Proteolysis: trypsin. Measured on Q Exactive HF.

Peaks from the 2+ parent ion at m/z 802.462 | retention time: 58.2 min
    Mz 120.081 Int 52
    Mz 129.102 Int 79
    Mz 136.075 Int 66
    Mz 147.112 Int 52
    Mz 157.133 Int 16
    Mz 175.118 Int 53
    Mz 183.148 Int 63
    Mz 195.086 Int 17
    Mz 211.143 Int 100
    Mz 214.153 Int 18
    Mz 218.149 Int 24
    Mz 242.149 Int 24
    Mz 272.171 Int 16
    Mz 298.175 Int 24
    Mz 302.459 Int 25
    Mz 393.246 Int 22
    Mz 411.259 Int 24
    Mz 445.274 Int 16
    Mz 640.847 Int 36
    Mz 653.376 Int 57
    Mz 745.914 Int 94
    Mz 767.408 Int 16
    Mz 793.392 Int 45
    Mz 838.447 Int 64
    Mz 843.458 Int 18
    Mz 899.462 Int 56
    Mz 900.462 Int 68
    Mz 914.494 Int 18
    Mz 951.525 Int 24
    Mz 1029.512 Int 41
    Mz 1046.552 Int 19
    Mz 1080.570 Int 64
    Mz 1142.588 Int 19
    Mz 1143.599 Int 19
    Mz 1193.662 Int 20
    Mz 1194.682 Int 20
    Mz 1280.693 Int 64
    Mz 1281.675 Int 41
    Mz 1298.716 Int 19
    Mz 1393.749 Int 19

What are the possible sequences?
LPLSIELANHAVQAK
Certainty: firm, 99%

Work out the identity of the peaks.
147.112 [y1], 218.149 [y2], 445.274 [y4], 767.408 [y7], 838.447 [y8], 951.525 [y9], 1080.570 [y10], 1193.662 [y11], 1280.693 [y12], 640.847 [y12++], 745.914 [y14++], 211.143 [b2], 411.259 [b4], 653.376 [b6], 129.102 [y1-H2O], 393.246 [b4-H2O], 183.148 [a2], 298.175 [internal-PLS]

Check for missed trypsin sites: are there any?
Missed cleavages: none.

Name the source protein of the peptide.
Uncharacterized protein (A0A7M7LJE6), residues 291 to 305.

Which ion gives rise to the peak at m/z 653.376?
The ion observed at m/z 653.376 is b6. It represents the first 6 residues (LPLSIE), charge 1+.

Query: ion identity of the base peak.
The ion observed at m/z 211.143 is b2. It represents the first 2 residues (LP), charge 1+.